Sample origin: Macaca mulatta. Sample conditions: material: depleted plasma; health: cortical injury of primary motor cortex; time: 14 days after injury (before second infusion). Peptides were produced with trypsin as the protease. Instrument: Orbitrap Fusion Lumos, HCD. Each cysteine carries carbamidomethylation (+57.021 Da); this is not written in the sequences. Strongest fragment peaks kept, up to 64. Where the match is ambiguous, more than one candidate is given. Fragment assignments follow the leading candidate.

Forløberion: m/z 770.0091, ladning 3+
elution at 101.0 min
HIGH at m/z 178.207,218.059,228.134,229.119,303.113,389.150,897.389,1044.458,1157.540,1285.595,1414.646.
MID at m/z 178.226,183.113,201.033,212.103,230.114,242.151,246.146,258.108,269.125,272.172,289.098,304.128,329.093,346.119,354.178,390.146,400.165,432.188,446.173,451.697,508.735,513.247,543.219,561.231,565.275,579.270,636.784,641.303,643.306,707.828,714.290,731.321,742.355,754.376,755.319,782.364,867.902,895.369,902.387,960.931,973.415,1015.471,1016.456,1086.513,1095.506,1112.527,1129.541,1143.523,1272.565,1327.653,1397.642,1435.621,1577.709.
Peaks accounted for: 212.103: int(T(-18.01)Q), 218.059: int(GC), 228.134: y2-H2O, 229.119: y2-NH3, 230.114: int(TQ), 242.151: int(QL), 246.146: y2, 258.108: int(QE), 269.125: int(GT(-18.01)Q), 289.098: int(CQ), 303.113: b3, 304.128: int(YGT(-18.01)), 346.119: int(QGC), 389.150: y3-NH3, 390.146: int(CTQ), 400.165: int(HDF), 432.188: int(YGT(-18.01)Q), 446.173: y4-NH3, 513.247: int(LHDF), 579.270: b10 2+, 643.306: b11 2+, 707.828: b12 2+, 714.290: y7-NH3, 731.321: y7, 782.364: b7, 897.389: b8, 1044.458: b9, 1129.541: a10, 1157.540: b10, 1285.595: b11, 1414.646: b12, 1577.709: b13
Likeliest peptide: AACTQLHDFLQEYGT(-18.01)QGCQV, 0.40; anything else, 0.60
Observed mass: 2307.005 Da